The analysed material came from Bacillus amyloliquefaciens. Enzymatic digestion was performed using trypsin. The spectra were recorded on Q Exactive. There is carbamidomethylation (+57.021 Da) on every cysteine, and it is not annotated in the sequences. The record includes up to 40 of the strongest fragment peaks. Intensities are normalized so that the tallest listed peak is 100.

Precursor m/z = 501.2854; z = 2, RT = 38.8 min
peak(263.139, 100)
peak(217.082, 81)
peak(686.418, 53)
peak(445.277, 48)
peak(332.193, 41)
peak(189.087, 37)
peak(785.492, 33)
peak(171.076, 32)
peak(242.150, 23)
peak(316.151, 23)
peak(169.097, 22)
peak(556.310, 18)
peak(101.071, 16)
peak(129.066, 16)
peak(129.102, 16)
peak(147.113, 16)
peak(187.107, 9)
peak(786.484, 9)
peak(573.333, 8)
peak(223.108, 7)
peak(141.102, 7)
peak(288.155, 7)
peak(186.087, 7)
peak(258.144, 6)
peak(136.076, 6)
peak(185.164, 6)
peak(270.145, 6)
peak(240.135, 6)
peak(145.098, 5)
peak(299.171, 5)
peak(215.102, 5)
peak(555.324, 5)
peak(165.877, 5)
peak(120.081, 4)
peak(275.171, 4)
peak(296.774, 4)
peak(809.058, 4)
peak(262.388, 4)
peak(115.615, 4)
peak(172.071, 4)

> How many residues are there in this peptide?
The peptide is 9 residues long.

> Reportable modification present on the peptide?
No, none.

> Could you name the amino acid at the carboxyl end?
K (lysine).

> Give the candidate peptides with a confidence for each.
TDVLQIGQK
Confidence in the match: 0.99

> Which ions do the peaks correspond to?
b2 = 217.082 | y6 = 686.418 | y4 = 445.277 | y3 = 332.193 | a2 = 189.087 | y7 = 785.492 | internal LQ = 242.150 | b3 = 316.151 | y5-NH3 = 556.310 | imm Q = 101.071 | y1-H2O = 129.102 | y1 = 147.113 | internal DV-CO = 187.107 | y5 = 573.333 | a3 = 288.155 | internal GQ = 186.087 | y2-NH3 = 258.144 | internal QIG = 299.171 | internal DV = 215.102 | y2 = 275.171

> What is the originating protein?
LysM peptidoglycan-binding domain-containing protein (PV946_11775, A0AAP3YG31), residues 333 to 341 (other genes whose proteins hold it: 1).

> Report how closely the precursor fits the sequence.
Compared with the calculated m/z (501.2849), the error amounts to +0.9 ppm.